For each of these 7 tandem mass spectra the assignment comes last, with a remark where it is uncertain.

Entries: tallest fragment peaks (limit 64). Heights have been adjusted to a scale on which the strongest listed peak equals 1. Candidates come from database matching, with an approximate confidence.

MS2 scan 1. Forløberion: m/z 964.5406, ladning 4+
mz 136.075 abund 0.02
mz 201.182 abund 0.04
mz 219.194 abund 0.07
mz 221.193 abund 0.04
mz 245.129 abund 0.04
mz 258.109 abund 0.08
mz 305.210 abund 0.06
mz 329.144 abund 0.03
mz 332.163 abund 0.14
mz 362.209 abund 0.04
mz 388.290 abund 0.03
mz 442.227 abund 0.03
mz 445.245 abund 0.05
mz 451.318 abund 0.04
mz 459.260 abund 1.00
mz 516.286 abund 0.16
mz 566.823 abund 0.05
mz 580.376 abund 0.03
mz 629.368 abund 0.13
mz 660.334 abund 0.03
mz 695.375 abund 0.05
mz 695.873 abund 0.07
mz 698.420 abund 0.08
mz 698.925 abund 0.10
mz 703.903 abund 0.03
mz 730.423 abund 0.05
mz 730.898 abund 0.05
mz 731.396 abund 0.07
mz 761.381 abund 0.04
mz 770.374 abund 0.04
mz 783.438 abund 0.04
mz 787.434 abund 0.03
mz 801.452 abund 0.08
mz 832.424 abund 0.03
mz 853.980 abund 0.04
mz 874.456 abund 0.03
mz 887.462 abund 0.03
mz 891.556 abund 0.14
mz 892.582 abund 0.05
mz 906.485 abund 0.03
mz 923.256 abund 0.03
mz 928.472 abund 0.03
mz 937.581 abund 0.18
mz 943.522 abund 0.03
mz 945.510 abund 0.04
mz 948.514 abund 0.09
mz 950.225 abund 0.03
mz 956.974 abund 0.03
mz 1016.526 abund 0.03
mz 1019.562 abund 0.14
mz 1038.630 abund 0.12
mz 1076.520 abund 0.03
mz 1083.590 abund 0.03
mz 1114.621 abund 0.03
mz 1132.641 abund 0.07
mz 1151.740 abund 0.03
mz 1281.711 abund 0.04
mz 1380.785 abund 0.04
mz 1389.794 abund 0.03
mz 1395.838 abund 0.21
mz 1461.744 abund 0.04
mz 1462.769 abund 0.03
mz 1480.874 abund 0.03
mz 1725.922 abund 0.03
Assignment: LAM(ox)IAITAFAIQEAIVGTSVVDQTPFLFK(itraq8)PPFV
Estimated probability: 90%
Backbone bonds with an ion: 14 of 32
Peaks accounted for: 245.129 is int PF; 258.109 is int QE; 305.210 is tag ion; 329.144 is int QEA; 332.163 is b3+; 362.209 is y3+; 442.227 is int AIQE; 445.245 is b4+; 459.260 is y4+; 516.286 is b5+; 580.376 is int FK(itraq8); 629.368 is b6+; 698.420 is y9++; 698.925 is y9++ iso1; 730.423 is b7+; 783.438 is b8-H2O+; 801.452 is b8+; 891.556 is y5+; 937.581 is int PFLFK(itraq8); 948.514 is b9+; 1019.562 is b10+; 1038.630 is y6+; 1083.590 is y17-NH3++; 1114.621 is b11-H2O+; 1132.641 is b11+; 1395.838 is y9+

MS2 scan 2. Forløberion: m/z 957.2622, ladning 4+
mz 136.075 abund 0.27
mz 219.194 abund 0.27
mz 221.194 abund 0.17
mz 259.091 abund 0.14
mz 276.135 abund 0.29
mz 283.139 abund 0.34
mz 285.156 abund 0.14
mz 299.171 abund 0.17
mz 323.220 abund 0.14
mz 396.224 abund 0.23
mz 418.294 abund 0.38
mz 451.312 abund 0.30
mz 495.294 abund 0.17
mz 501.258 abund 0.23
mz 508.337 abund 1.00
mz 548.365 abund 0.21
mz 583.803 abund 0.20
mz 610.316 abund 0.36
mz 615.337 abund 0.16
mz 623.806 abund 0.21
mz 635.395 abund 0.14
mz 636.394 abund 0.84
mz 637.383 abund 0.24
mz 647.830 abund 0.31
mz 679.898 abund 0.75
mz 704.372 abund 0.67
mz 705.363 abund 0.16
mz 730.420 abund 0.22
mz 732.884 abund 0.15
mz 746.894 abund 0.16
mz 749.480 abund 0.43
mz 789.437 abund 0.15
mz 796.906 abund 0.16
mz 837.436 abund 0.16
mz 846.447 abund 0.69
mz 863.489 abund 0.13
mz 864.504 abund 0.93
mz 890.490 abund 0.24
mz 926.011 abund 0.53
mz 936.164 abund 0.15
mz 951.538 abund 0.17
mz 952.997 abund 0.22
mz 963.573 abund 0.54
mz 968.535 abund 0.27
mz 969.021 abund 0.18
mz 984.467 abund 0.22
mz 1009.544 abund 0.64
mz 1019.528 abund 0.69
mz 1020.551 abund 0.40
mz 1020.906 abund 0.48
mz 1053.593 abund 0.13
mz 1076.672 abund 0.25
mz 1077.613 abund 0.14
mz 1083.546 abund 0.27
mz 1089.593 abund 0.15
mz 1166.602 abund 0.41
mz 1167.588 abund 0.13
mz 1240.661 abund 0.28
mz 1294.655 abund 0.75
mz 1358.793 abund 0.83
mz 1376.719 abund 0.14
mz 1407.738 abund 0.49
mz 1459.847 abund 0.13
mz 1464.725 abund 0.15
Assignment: (itraq8)-INQETEFQIGQVLNVDSFTPGQLVN(deam)IQGK(itraq8)
Estimated probability: 98%
Backbone bonds with an ion: 16 of 28
Peaks accounted for: 276.135 is int FQ; 283.139 is int PGQ; 285.156 is int GQV; 299.171 is int QIG; 396.224 is int PGQL; 418.294 is b1+; 451.312 is y1+; 495.294 is int PGQLV; 508.337 is y2+; 610.316 is int PGQLVN(deam); 636.394 is y3+; 679.898 is y10++; 730.420 is y11++; 749.480 is y4+; 789.437 is b4+; 864.504 is y5+; 890.490 is b5+; 952.997 is precursor-NH3++++; 963.573 is y6+; 1019.528 is b6+; 1076.672 is y7+; 1166.602 is b7+; 1294.655 is b8+; 1358.793 is y10+; 1407.738 is b9+; 1459.847 is y11+

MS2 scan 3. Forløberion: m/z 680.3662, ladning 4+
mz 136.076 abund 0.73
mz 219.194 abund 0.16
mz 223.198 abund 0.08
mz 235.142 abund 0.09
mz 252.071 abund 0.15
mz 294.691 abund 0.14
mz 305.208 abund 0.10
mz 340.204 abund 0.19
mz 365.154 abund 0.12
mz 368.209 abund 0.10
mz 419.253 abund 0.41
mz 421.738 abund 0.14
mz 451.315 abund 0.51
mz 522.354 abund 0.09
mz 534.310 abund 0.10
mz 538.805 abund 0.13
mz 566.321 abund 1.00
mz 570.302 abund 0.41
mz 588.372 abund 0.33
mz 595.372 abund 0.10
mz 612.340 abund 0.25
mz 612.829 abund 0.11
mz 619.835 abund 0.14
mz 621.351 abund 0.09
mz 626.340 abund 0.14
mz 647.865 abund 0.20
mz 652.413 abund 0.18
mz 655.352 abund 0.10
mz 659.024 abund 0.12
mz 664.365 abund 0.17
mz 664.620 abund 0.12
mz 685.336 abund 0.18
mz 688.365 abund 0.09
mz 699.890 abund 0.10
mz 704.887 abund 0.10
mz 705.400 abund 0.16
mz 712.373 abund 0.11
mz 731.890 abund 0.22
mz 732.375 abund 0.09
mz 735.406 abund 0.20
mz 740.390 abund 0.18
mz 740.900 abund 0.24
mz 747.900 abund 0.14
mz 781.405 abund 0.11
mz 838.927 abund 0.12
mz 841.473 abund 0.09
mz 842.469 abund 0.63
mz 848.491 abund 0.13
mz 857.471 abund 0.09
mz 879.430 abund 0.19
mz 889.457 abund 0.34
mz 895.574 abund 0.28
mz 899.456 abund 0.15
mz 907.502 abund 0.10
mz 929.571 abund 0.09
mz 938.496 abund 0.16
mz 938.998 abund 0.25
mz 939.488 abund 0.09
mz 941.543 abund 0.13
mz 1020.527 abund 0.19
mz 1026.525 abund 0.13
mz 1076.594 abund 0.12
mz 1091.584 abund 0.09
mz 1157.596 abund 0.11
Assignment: no confident match

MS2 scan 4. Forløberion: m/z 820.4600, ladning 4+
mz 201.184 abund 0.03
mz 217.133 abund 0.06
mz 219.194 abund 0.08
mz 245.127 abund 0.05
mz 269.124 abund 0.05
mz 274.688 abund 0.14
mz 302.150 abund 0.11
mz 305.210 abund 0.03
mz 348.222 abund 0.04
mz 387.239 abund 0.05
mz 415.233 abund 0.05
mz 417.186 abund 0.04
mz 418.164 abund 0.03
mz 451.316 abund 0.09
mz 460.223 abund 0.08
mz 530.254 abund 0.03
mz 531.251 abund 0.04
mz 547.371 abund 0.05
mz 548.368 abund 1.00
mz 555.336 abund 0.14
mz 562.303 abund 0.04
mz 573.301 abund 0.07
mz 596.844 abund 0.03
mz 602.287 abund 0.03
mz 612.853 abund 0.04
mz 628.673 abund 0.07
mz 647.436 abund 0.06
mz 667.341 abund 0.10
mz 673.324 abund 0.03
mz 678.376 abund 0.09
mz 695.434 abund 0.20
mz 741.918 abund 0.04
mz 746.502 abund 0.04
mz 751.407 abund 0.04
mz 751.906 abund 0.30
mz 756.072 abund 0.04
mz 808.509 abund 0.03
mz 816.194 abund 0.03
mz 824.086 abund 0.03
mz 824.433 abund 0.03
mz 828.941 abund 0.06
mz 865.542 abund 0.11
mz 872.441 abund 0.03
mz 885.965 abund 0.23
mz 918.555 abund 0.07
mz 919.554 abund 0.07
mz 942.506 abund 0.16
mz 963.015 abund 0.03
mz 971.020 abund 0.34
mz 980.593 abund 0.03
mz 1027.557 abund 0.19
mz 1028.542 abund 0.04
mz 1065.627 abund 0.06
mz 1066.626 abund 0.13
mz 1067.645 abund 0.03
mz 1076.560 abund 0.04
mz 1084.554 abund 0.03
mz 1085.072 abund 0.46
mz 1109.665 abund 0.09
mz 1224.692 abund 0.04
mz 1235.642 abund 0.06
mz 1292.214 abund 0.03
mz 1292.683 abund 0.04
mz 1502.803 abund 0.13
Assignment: (itraq8)-K(itraq8)NEPDYFPGNLGIDPFGLFPK(itraq8) with an M+1 precursor
Estimated probability: 99%
Backbone bonds with an ion: 15 of 20
Peaks accounted for: 217.133 is int FP-CO; 245.127 is int FP; 269.124 is int PGN; 274.688 is y2++; 302.150 is int FPG; 305.210 is tag ion; 348.222 is y3++; 415.233 is int PFGL; 451.316 is y1+; 548.368 is y2+; 555.336 is y7++; 562.303 is int PFGLF; 596.844 is b5++; 612.853 is y8++; 678.376 is b6++; 695.434 is y3+; 751.906 is b7++; 828.941 is b9++; 865.542 is y5+; 885.965 is b10++; 942.506 is b11++; 971.020 is b12++; 980.593 is b3+; 1027.557 is b13++; 1076.560 is b14-NH3++; 1085.072 is b14++; 1109.665 is y7+; 1224.692 is y8+; 1235.642 is b17++; 1502.803 is b7+

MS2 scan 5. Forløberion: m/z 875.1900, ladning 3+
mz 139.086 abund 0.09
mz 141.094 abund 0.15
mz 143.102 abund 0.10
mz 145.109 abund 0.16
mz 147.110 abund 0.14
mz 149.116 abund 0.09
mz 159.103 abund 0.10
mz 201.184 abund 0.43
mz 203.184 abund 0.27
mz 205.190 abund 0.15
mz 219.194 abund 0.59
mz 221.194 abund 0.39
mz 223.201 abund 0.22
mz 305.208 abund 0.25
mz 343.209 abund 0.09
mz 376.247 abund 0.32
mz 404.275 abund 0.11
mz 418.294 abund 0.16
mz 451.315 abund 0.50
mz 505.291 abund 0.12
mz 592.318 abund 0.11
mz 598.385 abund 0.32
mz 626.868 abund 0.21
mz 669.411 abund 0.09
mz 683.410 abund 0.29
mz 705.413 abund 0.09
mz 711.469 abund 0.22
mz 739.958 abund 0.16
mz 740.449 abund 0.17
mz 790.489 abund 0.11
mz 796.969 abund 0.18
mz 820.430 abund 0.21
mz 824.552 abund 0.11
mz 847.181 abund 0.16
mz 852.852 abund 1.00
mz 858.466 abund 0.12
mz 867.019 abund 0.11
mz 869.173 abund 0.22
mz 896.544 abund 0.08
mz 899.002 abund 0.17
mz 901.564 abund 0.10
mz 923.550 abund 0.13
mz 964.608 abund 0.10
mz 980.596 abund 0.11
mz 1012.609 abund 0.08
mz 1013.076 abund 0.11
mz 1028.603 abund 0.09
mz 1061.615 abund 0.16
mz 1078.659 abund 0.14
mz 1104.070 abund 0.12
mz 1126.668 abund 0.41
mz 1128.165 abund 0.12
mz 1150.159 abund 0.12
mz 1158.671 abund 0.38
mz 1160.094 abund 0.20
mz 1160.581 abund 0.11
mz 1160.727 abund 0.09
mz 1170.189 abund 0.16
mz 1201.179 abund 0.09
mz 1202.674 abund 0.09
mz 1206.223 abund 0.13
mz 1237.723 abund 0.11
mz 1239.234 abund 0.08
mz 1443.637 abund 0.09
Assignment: (itraq8)-AESIDK(itraq8)ILNGM(ox)ILFK(itraq8) with an M+3 precursor
Estimated probability: 98%
Backbone bonds with an ion: 13 of 14
Peaks accounted for: 376.247 is b1+; 451.315 is y1+; 505.291 is b2+; 592.318 is b3+; 598.385 is y2+; 626.868 is b6++; 683.410 is b7++; 705.413 is b4+; 711.469 is y3+; 739.958 is b8++; 796.969 is b9++; 820.430 is b5+; 824.552 is y4+; 852.852 is precursor-CH4SO+++; 899.002 is b11++; 964.608 is y6-CH4SO+; 1028.603 is y6+

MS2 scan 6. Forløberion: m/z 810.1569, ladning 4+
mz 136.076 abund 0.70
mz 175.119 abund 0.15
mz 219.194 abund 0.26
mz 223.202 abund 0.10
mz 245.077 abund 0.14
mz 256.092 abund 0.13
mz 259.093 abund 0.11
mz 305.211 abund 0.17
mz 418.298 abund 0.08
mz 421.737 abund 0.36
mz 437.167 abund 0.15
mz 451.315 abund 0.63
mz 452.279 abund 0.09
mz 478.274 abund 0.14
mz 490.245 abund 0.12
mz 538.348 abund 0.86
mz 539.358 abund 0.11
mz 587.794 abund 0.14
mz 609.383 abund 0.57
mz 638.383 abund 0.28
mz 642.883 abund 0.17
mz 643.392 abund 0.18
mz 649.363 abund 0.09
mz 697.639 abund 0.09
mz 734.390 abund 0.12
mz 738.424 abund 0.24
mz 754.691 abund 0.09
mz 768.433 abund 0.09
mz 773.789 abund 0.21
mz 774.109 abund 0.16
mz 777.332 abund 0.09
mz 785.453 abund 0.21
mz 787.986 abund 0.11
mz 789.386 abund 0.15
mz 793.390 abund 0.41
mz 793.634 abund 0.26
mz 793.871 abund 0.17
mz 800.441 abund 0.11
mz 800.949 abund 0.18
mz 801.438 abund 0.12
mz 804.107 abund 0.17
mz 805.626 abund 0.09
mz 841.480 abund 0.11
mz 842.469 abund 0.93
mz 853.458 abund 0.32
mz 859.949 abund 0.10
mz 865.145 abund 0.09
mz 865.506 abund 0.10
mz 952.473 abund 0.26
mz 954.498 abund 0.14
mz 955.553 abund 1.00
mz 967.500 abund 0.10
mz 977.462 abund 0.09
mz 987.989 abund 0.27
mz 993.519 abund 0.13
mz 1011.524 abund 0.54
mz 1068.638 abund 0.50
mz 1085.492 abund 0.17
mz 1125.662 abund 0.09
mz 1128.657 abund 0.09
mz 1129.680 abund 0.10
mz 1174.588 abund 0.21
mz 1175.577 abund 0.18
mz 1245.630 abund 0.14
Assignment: (itraq8)-FSVFGLIGDGTSYSEGAAYGTDQ(deam)ASK(itraq8)
Estimated probability: 99%
Backbone bonds with an ion: 16 of 25
Peaks accounted for: 136.076 is Y immonium; 245.077 is int DQ(deam); 305.211 is tag ion; 437.167 is int YSEG; 451.315 is y1+; 452.279 is b1+; 538.348 is y2+; 587.794 is y8++; 609.383 is y3+; 638.383 is b3+; 738.424 is y4+; 785.453 is b4+; 842.469 is b5+; 853.458 is y5+; 954.498 is y6+; 955.553 is b6+; 993.519 is y7-H2O+; 1011.524 is y7+; 1068.638 is b7+; 1085.492 is y19++; 1125.662 is b8+; 1174.588 is y8+; 1245.630 is y9+

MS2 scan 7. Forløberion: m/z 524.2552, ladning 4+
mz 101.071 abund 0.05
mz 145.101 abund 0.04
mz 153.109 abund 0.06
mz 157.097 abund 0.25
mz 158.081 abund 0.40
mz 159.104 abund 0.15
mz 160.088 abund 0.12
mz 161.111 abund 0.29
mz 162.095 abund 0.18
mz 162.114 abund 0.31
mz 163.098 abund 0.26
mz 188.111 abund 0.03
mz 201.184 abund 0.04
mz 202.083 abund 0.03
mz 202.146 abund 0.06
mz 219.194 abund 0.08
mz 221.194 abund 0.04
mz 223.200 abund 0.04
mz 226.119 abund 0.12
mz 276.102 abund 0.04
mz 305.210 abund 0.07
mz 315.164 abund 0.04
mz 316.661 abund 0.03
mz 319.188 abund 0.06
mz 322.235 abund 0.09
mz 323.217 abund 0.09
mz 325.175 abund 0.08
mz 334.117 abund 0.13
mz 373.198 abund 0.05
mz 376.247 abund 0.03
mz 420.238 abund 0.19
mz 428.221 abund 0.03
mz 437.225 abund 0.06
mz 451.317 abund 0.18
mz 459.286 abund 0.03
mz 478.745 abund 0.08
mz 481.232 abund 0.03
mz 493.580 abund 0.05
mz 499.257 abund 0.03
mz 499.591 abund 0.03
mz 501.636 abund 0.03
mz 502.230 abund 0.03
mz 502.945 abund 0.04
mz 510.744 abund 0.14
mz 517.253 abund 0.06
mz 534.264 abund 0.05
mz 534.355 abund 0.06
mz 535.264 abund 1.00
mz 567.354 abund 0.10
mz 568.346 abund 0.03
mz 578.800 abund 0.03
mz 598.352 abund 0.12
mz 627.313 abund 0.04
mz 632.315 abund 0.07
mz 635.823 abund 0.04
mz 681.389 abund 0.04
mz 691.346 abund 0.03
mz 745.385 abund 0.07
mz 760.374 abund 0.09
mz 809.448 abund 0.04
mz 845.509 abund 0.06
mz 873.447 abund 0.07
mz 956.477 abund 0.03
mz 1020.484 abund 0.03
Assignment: (itraq8)-DDPQNSIM(ox)QMM(diox)K(itraq8)
Estimated probability: 50%
Other possibilities: (itraq8)-DDPQNSIM(ox)QM(diox)MK(itraq8) [40%]
Same sequence; the site is what is uncertain.
Peaks accounted for, assuming the first: 101.071 is Q immonium; 305.210 is tag ion; 315.164 is int NSI; 373.198 is y3++; 420.238 is b1+; 437.225 is y4++; 451.317 is y1+; 478.745 is y5-CH4SO++; 502.230 is y5-NH3++; 510.744 is y5++; 517.253 is b2-H2O+; 535.264 is b2+; 632.315 is b3+; 745.385 is y3+; 760.374 is b4+; 873.447 is y4+; 956.477 is y5-CH4SO+; 1020.484 is y5+

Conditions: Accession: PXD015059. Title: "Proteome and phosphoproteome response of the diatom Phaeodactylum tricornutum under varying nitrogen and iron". Sampled organism(s): Phaeodactylum tricornutum. Digestion was done with trypsin. What were the spectra measured on? LTQ Orbitrap Velos.